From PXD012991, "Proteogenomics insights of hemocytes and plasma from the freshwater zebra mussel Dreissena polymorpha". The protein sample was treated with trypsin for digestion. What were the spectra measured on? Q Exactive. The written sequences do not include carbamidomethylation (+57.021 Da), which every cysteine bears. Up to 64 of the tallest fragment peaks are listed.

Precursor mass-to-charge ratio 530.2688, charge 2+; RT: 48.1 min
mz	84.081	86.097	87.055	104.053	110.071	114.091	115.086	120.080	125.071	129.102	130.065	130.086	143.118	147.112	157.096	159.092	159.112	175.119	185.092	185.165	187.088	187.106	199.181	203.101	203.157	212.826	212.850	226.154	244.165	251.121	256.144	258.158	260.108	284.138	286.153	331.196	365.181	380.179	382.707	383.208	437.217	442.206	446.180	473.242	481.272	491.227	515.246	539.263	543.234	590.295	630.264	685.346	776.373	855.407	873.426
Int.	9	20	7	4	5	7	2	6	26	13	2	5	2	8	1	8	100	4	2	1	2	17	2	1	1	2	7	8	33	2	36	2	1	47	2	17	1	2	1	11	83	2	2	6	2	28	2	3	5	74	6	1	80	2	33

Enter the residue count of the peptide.
9 residues.

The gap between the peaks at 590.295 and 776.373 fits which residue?
A residue mass of 186.079, that of tryptophan (W), matches the observed gap of 186.078.

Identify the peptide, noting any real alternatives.
SVPWVCSPK
Est. probability: 0.99
Lower-ranked matches: none

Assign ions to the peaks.
84.081  imm(K-NH3)
129.102  y1-H2O+
130.086  y1-NH3+
147.112  y1+
157.096  int SP-CO
159.092  imm(W)
159.112  a2+
185.092  int SP
187.106  b2+
226.154  y2-H2O+
244.165  y2+
256.144  int PW-CO
258.158  int WV-CO
260.108  int VC
284.138  int PW
286.153  int WV
331.196  y3+
380.179  y6-NH3++
383.208  int VPW
437.217  y7++
491.227  y4+
543.234  int PWVC
590.295  y5+
630.264  int PWVCS
776.373  y6+
855.407  y7-H2O+
873.426  y7+

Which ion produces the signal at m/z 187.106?
The peak at m/z 187.106 is b2+: the first 2 residues (SV), charge 1+.

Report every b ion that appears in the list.
b2.

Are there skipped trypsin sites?
Missed sites: 0.

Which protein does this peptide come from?
Uncharacterized protein (DPMN_017991, A0A9D4NHY1), residues 56 to 64.